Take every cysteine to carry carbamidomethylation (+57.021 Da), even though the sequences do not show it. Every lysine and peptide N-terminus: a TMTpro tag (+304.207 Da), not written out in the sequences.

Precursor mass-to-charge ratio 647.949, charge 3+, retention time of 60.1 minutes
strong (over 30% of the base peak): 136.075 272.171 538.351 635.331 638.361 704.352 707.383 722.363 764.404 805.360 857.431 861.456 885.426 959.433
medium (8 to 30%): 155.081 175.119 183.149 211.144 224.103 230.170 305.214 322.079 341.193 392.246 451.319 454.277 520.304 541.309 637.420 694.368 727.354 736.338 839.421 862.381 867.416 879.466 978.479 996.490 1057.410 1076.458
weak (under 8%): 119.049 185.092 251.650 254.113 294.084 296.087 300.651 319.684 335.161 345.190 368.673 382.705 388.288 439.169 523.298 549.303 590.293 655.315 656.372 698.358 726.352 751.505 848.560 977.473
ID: SQDSYPGS(ph)PSLS(ph)PR
Probability: 99%
Runners-up: n/a
Mods: phosphorylation on S8 and phosphorylation on S12
Formula: C70[13C]7H123N19[15N]2O33P2
Monoisotopic mass: 1940.8243 Da
Matched intensity: 64%
Protein: Ran-binding protein 10 (Ranbp10, Q6VN19)
Position in protein: 358-371
Neutral mass: 1940.825 Da
Residues whose order the peaks leave open: P6-S8, P9-L11
Peak labels: b4 (722.363) | imm Y (136.075) | y2 (272.171) | b3 (635.331) | y6-H3PO4 (638.361) | b4-H2O (704.352) | y9-H3PO4 (959.433) | a5 (857.431) | b5 (885.426) | y7-H3PO4 (805.360) | b1 (392.246) | int. PGS(ph) (322.079) | b2 (520.304) | y6 (736.338) | a4 (694.368) | intact tag (305.214) | y9 (1057.410) | y4-H3PO4 (454.277) | y8-H3PO4 (862.381) | y5-H3PO4 (541.309) | b5-H2O (867.416) | int. PG (155.081) | y3-H3PO4 (341.193) | y1 (175.119) | y3 (439.169) | y6-H3PO4++ (319.684) | y6++ (368.673) | int. PS (185.092)

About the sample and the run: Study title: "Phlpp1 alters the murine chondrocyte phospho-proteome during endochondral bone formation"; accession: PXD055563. The sample comes from Mus musculus. enzyme=trypsin. Instrument | Orbitrap Fusion Lumos.